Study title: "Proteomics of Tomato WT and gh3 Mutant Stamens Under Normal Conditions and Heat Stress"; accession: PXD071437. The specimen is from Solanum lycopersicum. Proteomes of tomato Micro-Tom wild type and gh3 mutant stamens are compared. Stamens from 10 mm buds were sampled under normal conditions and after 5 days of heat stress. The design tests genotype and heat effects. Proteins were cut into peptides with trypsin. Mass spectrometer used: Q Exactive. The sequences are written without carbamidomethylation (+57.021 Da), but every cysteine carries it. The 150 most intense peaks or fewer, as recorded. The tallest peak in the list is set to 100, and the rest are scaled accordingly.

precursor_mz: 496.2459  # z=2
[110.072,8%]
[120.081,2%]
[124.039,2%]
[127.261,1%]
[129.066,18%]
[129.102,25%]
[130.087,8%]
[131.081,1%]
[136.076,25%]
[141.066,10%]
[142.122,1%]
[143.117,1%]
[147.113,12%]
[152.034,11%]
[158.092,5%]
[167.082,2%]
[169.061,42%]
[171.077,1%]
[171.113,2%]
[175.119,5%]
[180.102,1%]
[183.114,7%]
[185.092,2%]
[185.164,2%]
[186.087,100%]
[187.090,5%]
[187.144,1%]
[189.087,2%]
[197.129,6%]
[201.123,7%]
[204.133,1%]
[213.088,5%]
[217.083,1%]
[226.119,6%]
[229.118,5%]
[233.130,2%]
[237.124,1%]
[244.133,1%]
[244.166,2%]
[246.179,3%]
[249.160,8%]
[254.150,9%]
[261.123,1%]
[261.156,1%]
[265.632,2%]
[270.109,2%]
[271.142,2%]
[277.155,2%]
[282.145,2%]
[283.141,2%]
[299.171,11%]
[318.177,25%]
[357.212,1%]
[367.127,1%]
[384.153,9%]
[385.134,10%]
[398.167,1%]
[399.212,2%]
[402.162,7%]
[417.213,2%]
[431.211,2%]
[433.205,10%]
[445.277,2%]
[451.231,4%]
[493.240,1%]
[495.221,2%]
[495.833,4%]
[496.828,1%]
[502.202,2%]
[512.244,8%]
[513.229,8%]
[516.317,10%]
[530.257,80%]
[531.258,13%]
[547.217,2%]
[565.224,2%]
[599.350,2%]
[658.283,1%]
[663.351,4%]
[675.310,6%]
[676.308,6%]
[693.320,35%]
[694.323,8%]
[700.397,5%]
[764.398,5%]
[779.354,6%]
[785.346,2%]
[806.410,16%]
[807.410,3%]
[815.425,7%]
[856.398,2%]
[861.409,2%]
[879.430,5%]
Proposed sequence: GQIYPDGNK
Estimated confidence: very high
Not ruled out: none
Mods: none
Calculated monoisotopic mass: 990.4771 Da
Matched intensity: 68%
Bond coverage: 7 of 8
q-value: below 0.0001
From protein: Cytochrome f (petA, Q2MI87)
Position in protein: 192-200
Neutral mass: 990.477 Da
Peak annotations: y1-H2O at 129.102, y1-NH3 at 130.087, immonium Y at 136.076, y1 at 147.113, a2 at 158.092, b2-NH3 at 169.061, int PD-CO at 185.092, b2 at 186.087, b2 13C at 187.090, int PD at 213.088, int YP-CO at 233.130, y2-NH3 at 244.133, int IY-CO at 249.160, int YP at 261.123, y2 at 261.156, y5 2+ at 265.632, int PDG at 270.109, int IY at 277.155, b3-NH3 at 282.145, b3 at 299.171, y3 at 318.177, int PDGN at 384.153, y4 at 433.205, y5-H2O at 512.244, y5-NH3 at 513.229, y5 at 530.257, y5 13C at 531.258, y6-H2O at 675.310, y6 at 693.320, y6 13C at 694.323, y7 at 806.410, y7 13C at 807.410